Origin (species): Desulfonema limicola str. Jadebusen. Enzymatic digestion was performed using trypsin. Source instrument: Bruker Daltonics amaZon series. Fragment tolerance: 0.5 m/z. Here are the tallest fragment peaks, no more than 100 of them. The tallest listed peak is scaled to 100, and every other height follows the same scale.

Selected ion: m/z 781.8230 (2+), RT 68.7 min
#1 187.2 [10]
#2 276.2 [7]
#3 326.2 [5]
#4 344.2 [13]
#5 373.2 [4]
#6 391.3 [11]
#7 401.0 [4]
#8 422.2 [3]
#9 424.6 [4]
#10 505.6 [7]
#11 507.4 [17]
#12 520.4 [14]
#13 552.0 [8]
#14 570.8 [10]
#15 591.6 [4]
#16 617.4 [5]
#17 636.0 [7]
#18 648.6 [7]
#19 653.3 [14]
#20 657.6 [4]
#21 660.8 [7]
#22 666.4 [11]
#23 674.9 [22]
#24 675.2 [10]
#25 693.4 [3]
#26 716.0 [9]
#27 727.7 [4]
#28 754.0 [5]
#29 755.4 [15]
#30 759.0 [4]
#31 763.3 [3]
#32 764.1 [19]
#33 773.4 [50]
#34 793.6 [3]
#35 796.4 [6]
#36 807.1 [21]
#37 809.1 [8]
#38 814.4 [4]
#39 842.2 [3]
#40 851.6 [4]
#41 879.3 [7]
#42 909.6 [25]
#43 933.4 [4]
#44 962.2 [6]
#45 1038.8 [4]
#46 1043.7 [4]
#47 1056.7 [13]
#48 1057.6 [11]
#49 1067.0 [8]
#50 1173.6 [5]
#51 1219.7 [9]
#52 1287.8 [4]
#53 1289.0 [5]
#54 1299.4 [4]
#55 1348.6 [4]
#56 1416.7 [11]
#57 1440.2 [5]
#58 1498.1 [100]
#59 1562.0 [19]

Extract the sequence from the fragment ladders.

The precursor, m/z 781.8230 with charge state 2+, has neutral mass 1561.631 Da.

Stepping through the y ions from the C-terminus, beginning from water plus a proton (19.018):
y2 276.2: +257.2 = possibly A + W, or C(+57.02) + P, or E + K/Q, or R + T (order not shown)
y3 391.3: +115.1 = D
y4 520.4: +129.1 = E
y5 648.6: +128.2 = K/Q
y7 909.6: +261.0 = possibly C(+57.02) + T, or F + N, or M(+15.99) + N (order not shown)
y8 1056.7: +147.1 = F
y9 1219.7: +163.0 = Y
y10 1348.6: +128.9 = E
From: last y ion; to: whole peptide (MH+); difference: 214.0 = possibly D + V, or L/I + T (order not shown)

b series, read from the N-terminus, beginning at a proton (1.007):
b ion 344.2: +343.2 = a gap of unknown composition
b ion 507.4: +163.2 = Y
b ion 814.4: +307.0 = possibly C(+57.02) + F, or C(+57.02) + M(+15.99) (order not shown)
b ion 1043.7: +229.3 = possibly D + N, or K/Q + T (order not shown)
b ion 1287.8: +244.1 = possibly D + E, or F + P, or L/I + M, or M(+15.99) + P (order not shown)
b ion 1416.7: +128.9 = E
(MH+ - H2O) less the final b ion: 127.9 = K/Q

Across the two ladders, b 814.4 to the complement of y 909.6: 160.4 = C(+57.02)
Across the two ladders, b 814.4 to the complement of y 648.6: 100.6 = T

The steps fix [gap 214.0]EYFC[Carbamidomethyl]T(K/Q)EDE(K/Q), where a mass stands for residues that they leave open.

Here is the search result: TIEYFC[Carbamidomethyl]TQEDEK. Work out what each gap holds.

214.0 Da is TI, whose residues add up to 214.132.
Peptide mass: 1561.661 Da (calculated).

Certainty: very strong
Peak annotations:
  187.2 a2
  276.2 y2
  326.2 b3-H2O
  344.2 b3
  391.3 y3
  507.4 b4
  520.4 y4
  648.6 y5
  674.9 y10(2+)
  796.4 b6-H2O
  814.4 b6
  909.6 y7
  1043.7 b8
  1056.7 y8
  1057.6 y8 iso1
  1219.7 y9
  1287.8 b10
  1348.6 y10
  1416.7 b11